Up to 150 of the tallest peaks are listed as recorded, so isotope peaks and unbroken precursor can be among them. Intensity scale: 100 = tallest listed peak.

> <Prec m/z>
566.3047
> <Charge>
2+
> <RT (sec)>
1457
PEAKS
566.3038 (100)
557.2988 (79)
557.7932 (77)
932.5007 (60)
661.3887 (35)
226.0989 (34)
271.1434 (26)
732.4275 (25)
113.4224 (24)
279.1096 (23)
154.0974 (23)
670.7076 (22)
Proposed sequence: QAAEAMKNLR 0.90
Chemical formula: C46H82N16O15S; Monoisotopic mass: 1130.5866 Da; Error: +7.3 ppm; Backbone bonds with an ion: 4 of 9; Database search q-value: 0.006; Order not shown by the fragments: Q1-A2, M6-R10
Labelled peaks:
- 271.1434: b3
- 557.2988: prec-H2O++
- 557.7932: prec-NH3++
- 566.3038: prec++
- 661.3887: y5
- 732.4275: y6
- 932.5007: y8

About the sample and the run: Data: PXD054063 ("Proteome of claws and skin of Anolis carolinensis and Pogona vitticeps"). The study's record names Anolis carolinensis and Pogona vitticeps. Conditions of this sample: material: back skin. The sample was digested using trypsin. Which instrument and fragmentation? Orbitrap Exploris 480 and HCD.